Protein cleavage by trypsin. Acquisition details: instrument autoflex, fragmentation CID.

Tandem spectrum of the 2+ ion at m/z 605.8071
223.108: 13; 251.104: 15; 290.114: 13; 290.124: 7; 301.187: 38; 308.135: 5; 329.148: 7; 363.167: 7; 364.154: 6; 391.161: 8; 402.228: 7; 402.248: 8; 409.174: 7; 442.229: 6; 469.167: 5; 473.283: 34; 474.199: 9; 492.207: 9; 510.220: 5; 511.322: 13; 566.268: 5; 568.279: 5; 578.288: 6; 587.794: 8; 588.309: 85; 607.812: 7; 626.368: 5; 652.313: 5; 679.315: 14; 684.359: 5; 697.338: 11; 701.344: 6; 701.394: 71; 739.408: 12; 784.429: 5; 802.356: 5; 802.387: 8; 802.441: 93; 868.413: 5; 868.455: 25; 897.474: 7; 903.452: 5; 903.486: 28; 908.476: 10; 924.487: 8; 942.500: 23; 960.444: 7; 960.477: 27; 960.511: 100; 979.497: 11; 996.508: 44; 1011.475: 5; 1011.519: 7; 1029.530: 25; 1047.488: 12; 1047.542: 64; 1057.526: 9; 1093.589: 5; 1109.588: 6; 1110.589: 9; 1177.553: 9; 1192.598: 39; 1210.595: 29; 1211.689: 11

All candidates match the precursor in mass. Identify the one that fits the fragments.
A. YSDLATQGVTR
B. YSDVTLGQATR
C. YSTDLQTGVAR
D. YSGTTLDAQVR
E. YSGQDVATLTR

YSGTTLDAQVR, choice D. Number of matched b and y ions: 3 for A, 3 for B, 4 for C, 11 for D and 4 for E.

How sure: near certain
Matched peaks: 223.11 (a2); 251.10 (b2); 290.11 (b3-H2O); 391.16 (b4-H2O); 402.25 (y3); 409.17 (b4); 473.28 (y4); 492.21 (b5-H2O); 510.22 (b5); 588.31 (y5); 701.39 (y6); 784.43 (y7-H2O); 802.44 (y7); 903.49 (y8); 942.50 (y9-H2O); 960.51 (y9); 1029.53 (y10-H2O); 1047.54 (y10)